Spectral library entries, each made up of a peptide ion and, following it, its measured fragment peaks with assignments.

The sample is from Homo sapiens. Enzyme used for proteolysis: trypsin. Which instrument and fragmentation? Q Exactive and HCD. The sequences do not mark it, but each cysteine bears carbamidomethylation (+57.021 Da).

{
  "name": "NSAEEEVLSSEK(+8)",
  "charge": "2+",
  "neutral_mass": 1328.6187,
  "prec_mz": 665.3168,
  "peaks": [[129.102, 100], [202.082, 100, "b_2+"], [458.234, 77, "y_4+"], [174.087, 71, "a_2+"], [571.316, 67, "y_5+"], [157.061, 61], [137.116, 47, "y_1-H2O+"], [371.201, 43, "y_3+"], [273.118, 39, "b_3+"], [1057.512, 38, "y_9+"], [670.389, 36, "y_6+"], [129.066, 36], [1128.557, 34, "y_10+"], [102.055, 33, "immonium E"], [799.425, 32, "y_7+"], [155.127, 32, "y_1+"], [928.468, 32, "y_8+"], [201.087, 31, "int. AE"], [194.138, 25], [241.082, 23, "int. EE-H2O"], [101.071, 21], [266.158, 21, "y_2-H2O+"], [256.092, 21, "b_3-NH3+"], [1021.538, 20], [137.104, 19], [259.093, 19, "int. EE"], [185.055, 18, "b_2-NH3+"], [403.230, 18], [131.082, 13, "int. SA-CO"], [155.081, 12], [768.407, 12], [1039.492, 12, "y_9-H2O+"], [357.178, 11], [242.149, 11], [370.124, 11, "int. EEE-H2O"], [120.081, 11], [358.158, 11, "int. EEV"], [255.108, 11, "b_3-H2O+"], [149.116, 10], [159.076, 10, "int. SA"], [184.072, 10, "b_2-H2O+"], [147.114, 10], [115.050, 10], [238.081, 10], [110.072, 10], [744.413, 9], [173.092, 9, "int. AE-CO"], [402.161, 9, "b_4+"], [197.128, 9], [208.108, 9], [309.164, 9], [244.093, 9], [130.086, 9], [469.194, 8], [385.136, 8, "b_4-NH3+"], [141.066, 8, "int. SA-H2O"], [175.119, 8], [440.222, 8, "y_4-H2O+"], [1130.548, 8], [518.257, 8], [199.070, 7], [216.098, 7], [185.129, 7], [388.134, 7, "int. EEE"]]
}
Match confidence: 99%

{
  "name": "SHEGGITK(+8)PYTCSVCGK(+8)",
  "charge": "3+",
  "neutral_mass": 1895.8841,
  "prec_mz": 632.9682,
  "peaks": [[137.116, 100, "y_1-H2O+"], [225.098, 76, "b_2+"], [611.797, 74], [1079.467, 33, "y_9+"], [603.792, 32], [110.071, 25, "immonium H"], [372.179, 24, "y_3+"], [581.777, 21], [208.071, 20], [271.091, 19], [555.760, 19], [252.179, 18], [533.747, 18], [233.128, 17], [238.163, 17], [819.353, 17, "y_7+"], [129.102, 16], [624.808, 16], [602.793, 16], [581.270, 10, "b_6+"], [589.784, 10], [133.043, 9, "immonium C(cam)"], [891.491, 9], [354.140, 9, "b_3+"], [610.304, 9], [143.118, 9], [157.108, 8], [136.075, 8, "immonium Y"], [220.153, 8], [102.055, 8, "immonium E"], [212.148, 8, "y_2+"], [137.104, 8], [197.104, 7, "a_2+"], [1409.611, 7, "b_13-NH3+"], [179.092, 7], [185.127, 6], [695.421, 6], [666.386, 6], [468.187, 6, "b_5+"], [718.309, 6, "y_6+"], [167.092, 6], [627.350, 6], [166.061, 5], [195.089, 5], [161.080, 5]]
}
Match confidence: 99%

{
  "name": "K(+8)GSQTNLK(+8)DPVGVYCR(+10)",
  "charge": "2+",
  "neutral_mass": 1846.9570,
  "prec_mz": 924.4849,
  "peaks": [[860.430, 100, "y_7+"], [988.538, 26, "b_9+"], [912.464, 19], [915.477, 18, "prec-H2O++"], [185.127, 16, "y_1+"], [975.460, 15, "y_8+"], [1111.568, 13, "y_9+"], [137.116, 11], [664.309, 11, "y_5+"], [970.528, 10, "b_9-H2O+"], [1082.537, 9], [856.420, 8, "y_15++"], [1224.649, 8, "y_10+"], [508.220, 8, "y_3+"], [859.426, 8], [202.130, 8], [220.152, 7], [173.129, 7], [201.124, 7], [862.425, 7], [1053.541, 6], [737.406, 6, "b_7+"], [971.514, 6, "b_9-NH3+"], [129.102, 6], [607.290, 6, "y_4+"], [1082.041, 6], [709.413, 5], [1439.731, 5, "y_12+"], [873.509, 5, "b_8+"], [1307.711, 5], [101.071, 5, "immonium Q"], [319.223, 5], [490.197, 5], [1338.689, 5, "y_11+"], [906.967, 5], [216.098, 4, "int. SQ"], [492.267, 4, "b_5-H2O+"], [827.923, 4, "y_14++"], [110.072, 4], [1162.056, 4], [1285.608, 4], [624.323, 4, "b_6+"], [554.297, 4], [842.416, 3], [251.151, 3], [327.134, 3], [939.503, 3], [392.199, 3, "b_4-NH3+"], [828.415, 3], [795.409, 3], [345.155, 3, "y_2+"], [1321.652, 2, "y_11-NH3+"], [794.912, 2], [720.384, 2, "y_12++"], [136.076, 2, "immonium Y"], [1285.105, 2], [769.411, 2], [654.359, 2], [852.428, 2], [610.240, 2], [977.481, 2], [283.141, 2], [601.302, 2], [987.541, 2]]
}
Match confidence: 99%